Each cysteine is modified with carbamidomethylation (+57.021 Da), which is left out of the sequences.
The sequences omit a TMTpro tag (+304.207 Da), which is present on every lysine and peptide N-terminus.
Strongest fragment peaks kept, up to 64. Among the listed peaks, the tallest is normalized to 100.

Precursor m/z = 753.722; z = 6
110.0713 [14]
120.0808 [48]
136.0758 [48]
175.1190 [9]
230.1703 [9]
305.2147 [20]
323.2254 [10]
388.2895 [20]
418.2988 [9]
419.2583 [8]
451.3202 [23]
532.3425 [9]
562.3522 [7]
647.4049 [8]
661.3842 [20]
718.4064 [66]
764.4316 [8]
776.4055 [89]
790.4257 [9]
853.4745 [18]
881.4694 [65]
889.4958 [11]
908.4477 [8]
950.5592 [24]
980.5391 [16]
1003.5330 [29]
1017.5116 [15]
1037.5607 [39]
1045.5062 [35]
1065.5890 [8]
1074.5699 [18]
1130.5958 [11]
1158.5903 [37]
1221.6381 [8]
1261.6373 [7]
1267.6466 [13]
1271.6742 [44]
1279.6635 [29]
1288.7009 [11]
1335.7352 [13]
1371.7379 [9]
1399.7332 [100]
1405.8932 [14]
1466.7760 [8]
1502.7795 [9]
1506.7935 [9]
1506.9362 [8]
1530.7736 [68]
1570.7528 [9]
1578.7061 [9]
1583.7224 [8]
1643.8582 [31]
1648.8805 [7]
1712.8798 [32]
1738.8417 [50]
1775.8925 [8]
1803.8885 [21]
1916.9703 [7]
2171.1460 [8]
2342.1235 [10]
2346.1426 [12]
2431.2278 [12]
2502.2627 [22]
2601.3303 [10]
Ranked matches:
- DVM[+15.9949]QNHLLQMLCLVAMEKPASTDSDDVRDEK | 99%
Modified residues: oxidation on M3
Elemental formula: C172[13C]21H321N45[15N]6O63S4
Monoisotopic mass: 4516.2892 Da
Bond coverage: 18 of 30
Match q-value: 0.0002
Source protein: Glucose-6-phosphate 1-dehydrogenase (G6pdx, P05370)
Observed mass: 4516.288 Da
Residues whose order the peaks leave open: D1-N5, M16-E17, P19-A20, S21-D23, S24-D25, V27-E30
Fragment annotation:
110.0713 [14] <immonium H>
120.0808 [48] <?>
136.0758 [48] <?>
175.1190 [9] <?>
230.1703 [9] <?>
305.2147 [20] <cleaved tag>
323.2254 [10] <?>
388.2895 [20] <?>
418.2988 [9] <?>
419.2583 [8] <?>
451.3202 [23] <y1>
532.3425 [9] <?>
562.3522 [7] <y2-H2O>
647.4049 [8] <?>
661.3842 [20] <?>
718.4064 [66] <?>
764.4316 [8] <internal-AMEK>
776.4055 [89] <?>
790.4257 [9] <?>
853.4745 [18] <?>
881.4694 [65] <?>
889.4958 [11] <?>
908.4477 [8] <b5>
950.5592 [24] <y5>
980.5391 [16] <?>
1003.5330 [29] <?>
1017.5116 [15] <a6>
1037.5607 [39] <?>
1045.5062 [35] <b6>
1065.5890 [8] <y6>
1074.5699 [18] <?>
1130.5958 [11] <a7>
1158.5903 [37] <b7>
1221.6381 [8] <?>
1261.6373 [7] <?>
1267.6466 [13] <y8>
1271.6742 [44] <b8>
1279.6635 [29] <?>
1288.7009 [11] <?>
1335.7352 [13] <b9-CH4SO>
1371.7379 [9] <a9>
1399.7332 [100] <b9>
1405.8932 [14] <?>
1466.7760 [8] <b10-CH4SO>
1502.7795 [9] <a10>
1506.7935 [9] <?>
1506.9362 [8] <?>
1530.7736 [68] <b10>
1570.7528 [9] <y11>
1578.7061 [9] <?>
1583.7224 [8] <?>
1643.8582 [31] <b11>
1648.8805 [7] <?>
1712.8798 [32] <?>
1738.8417 [50] <y13>
1775.8925 [8] <a12>
1803.8885 [21] <b12>
1916.9703 [7] <b13>
2171.1460 [8] <y14>
2342.1235 [10] <?>
2346.1426 [12] <?>
2431.2278 [12] <y16>
2502.2627 [22] <y17>
2601.3303 [10] <y18>

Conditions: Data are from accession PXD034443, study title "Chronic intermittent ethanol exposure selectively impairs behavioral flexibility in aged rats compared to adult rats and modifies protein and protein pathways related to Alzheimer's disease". The sample derives from Rattus norvegicus. Recorded for this sample: material: hippocampus; time: young adult (8 weeks old at start); tmt mix: ethanol gavage and water gavage rats; fraction: 10. Peptides were generated by digestion with trypsin. Data were collected on Q Exactive HF.